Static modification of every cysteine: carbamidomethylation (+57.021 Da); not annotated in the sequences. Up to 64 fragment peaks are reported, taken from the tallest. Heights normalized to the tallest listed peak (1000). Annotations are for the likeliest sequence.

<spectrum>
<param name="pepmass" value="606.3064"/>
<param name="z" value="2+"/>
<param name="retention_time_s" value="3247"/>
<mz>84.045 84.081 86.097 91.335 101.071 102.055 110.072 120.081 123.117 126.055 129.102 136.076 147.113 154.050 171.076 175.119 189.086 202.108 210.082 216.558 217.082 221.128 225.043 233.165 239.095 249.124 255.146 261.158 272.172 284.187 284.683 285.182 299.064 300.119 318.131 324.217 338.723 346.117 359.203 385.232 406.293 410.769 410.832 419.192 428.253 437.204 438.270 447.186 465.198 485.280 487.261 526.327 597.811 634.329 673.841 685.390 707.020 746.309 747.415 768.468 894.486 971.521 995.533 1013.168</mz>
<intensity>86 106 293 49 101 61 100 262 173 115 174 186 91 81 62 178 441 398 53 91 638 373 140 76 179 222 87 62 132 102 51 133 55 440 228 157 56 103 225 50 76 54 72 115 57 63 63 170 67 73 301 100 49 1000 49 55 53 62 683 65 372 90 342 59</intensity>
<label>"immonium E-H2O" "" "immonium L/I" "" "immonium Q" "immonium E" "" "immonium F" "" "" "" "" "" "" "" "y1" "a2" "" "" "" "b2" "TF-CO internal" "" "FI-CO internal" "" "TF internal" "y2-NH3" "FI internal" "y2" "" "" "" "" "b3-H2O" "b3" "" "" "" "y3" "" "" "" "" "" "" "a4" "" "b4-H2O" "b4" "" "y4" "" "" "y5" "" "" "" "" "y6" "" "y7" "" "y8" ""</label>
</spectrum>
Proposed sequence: SETFIFQSPR [almost certain]
Modified residues: none | Chemical formula: C55H82N14O17 | Cleavages seen: 8 of 9 | From protein: AP complex subunit sigma (Ap3s1, A0A286YDU3) | Species: Mus musculus | Measured neutral mass: 1210.598 Da

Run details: The sample derives from Mus musculus. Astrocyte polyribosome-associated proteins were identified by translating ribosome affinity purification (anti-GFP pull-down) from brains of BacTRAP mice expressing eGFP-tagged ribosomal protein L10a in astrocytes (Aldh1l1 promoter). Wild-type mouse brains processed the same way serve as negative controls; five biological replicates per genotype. The peptides come from proteins digested with trypsin. The measurements used Q Exactive HF as the mass spectrometer and HCD for fragmentation.